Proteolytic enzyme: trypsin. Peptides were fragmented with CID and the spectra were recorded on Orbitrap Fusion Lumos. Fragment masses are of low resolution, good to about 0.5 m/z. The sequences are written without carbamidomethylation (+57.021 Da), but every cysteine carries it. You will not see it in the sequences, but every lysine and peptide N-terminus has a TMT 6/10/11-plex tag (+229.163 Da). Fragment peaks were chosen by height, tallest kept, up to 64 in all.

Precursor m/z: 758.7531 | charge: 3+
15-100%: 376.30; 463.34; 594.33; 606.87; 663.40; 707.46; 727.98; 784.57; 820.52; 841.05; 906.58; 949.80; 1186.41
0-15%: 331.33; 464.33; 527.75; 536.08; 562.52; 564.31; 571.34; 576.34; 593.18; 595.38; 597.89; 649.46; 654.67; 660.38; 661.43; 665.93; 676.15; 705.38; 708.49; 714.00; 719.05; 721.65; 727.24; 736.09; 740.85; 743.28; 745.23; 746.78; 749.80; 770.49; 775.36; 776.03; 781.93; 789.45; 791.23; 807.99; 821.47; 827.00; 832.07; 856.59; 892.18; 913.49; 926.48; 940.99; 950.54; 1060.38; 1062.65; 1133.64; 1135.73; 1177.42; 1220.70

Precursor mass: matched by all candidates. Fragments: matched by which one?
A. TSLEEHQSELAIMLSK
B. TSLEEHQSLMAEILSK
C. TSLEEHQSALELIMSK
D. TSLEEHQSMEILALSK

Answer: C
Totals of matched b and y ions: 19 for A, 15 for B, 23 for C and 15 for D.

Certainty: near certain
Marked peaks:
  331.33 b1
  376.30 y1
  463.34 y2
  464.33 y2 isotope
  527.75 b7 2+
  571.34 b8 2+
  594.33 y3
  595.38 y3 isotope
  597.89 b9-H2O 2+
  606.87 b9 2+
  660.38 b4
  663.40 b10 2+
  707.46 y4
  708.49 y4 isotope
  727.98 b11 2+
  784.57 b12 2+
  789.45 b5
  807.99 y12 2+
  820.52 y5
  821.47 y5 isotope
  832.07 b13-H2O 2+
  841.05 b13 2+
  906.58 b14 2+
  926.48 b6
  940.99 b15-H2O 2+
  949.80 b15 2+ or y6
  1062.65 y7
  1220.70 y9